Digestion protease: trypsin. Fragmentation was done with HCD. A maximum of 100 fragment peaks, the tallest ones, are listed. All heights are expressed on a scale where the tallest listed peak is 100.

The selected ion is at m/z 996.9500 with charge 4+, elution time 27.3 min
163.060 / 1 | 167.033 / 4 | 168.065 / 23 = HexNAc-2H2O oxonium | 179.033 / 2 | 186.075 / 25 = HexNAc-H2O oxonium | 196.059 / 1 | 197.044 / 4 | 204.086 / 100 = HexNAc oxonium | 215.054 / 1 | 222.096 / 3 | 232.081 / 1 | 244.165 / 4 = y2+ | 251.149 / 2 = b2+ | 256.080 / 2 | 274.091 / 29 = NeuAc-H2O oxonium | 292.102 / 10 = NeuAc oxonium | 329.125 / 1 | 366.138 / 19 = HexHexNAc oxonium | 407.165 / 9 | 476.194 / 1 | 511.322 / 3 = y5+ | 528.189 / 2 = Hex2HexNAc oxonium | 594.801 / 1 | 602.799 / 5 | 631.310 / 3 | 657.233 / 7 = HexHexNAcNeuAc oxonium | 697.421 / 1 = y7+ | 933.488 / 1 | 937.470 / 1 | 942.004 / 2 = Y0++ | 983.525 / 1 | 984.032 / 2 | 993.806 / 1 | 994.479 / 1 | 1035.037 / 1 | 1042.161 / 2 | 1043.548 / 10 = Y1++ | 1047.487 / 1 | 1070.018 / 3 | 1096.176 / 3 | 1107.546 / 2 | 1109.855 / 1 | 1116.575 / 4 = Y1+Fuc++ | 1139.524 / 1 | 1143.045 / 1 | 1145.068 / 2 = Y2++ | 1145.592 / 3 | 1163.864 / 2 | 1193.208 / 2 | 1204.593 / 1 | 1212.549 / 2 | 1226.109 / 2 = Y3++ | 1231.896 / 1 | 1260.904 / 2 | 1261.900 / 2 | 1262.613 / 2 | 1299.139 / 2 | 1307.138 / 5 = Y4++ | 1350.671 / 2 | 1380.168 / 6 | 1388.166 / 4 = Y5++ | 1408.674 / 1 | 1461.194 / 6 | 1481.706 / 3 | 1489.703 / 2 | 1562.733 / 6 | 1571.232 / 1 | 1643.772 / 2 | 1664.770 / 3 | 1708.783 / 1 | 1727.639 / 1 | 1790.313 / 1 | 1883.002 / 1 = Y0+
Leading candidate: LHINHNN(HexNAc5Hex4Fuc1NeuAc1)LTESVGPLPK as its M+1 isotope [highly likely, 90%]
Calculated mass: 3982.7676 Da
Cleavages seen: 4 of 16
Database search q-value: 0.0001
Precursor neutral mass: 3983.771 Da (M+1 peak)
Residues the ladder does not order: L1-H2, I3-E10, S11-V12, G13-L15, P16-K17